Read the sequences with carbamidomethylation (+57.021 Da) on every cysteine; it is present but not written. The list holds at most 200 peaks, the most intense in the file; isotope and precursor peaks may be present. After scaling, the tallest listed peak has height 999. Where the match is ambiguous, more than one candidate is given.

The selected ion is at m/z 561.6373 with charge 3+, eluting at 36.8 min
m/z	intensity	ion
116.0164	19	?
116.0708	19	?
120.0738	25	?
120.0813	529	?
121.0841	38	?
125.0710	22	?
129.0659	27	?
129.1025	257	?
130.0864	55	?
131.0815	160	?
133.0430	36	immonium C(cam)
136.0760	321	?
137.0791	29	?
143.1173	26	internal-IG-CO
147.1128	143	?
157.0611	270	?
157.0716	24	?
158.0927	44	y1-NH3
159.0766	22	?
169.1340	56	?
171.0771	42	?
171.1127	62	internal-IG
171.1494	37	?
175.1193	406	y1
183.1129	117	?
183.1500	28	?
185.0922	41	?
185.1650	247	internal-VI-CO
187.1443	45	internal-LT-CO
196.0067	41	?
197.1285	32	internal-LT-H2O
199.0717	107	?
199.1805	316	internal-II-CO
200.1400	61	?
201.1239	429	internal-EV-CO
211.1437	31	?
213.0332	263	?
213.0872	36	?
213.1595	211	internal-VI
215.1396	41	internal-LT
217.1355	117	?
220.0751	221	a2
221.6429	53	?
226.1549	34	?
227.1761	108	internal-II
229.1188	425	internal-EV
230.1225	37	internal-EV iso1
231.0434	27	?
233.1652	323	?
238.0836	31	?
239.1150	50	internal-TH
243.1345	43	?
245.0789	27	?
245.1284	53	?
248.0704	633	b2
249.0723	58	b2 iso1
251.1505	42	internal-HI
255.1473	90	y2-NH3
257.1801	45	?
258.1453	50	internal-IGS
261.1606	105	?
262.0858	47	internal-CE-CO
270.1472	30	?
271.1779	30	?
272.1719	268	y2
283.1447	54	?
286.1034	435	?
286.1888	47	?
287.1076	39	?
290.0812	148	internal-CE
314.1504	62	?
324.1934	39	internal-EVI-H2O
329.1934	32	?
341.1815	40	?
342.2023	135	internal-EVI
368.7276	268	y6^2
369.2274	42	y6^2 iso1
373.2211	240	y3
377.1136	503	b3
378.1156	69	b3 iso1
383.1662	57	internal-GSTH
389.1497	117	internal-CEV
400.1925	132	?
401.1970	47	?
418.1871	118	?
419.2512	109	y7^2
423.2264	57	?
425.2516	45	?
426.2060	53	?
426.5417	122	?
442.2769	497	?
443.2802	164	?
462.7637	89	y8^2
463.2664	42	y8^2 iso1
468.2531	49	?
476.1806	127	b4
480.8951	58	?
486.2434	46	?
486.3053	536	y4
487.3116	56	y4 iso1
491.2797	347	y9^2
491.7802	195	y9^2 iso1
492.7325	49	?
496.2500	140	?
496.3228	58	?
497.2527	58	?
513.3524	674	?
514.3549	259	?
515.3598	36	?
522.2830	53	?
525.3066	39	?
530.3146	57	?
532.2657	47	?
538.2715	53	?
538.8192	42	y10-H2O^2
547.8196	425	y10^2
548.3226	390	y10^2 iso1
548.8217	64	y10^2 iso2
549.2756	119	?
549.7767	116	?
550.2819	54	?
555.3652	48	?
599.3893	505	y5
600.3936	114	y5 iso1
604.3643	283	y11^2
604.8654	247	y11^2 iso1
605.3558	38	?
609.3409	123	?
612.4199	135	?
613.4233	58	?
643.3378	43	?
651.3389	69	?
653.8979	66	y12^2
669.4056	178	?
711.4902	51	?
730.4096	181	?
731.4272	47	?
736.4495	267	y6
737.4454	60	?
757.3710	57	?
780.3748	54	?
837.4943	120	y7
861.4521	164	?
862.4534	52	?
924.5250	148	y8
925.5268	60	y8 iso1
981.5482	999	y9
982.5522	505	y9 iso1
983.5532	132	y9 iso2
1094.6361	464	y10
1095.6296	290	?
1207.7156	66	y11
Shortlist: {"SCEVIIGSTHILTPR": "almost certain"}
Elemental formula: C72H123N21O23S; Matched intensity: 56%; Source protein: Syntaxin-binding protein 3 (Stxbp3, Q60770); Residues: 557-571; Protein's organism: Mus musculus; Stretches of unproven order: S1-C2

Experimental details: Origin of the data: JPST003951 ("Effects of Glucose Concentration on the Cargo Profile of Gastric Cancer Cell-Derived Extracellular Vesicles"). Organism: Mus musculus. The digestion used trypsin. Source instrument: Q Exactive.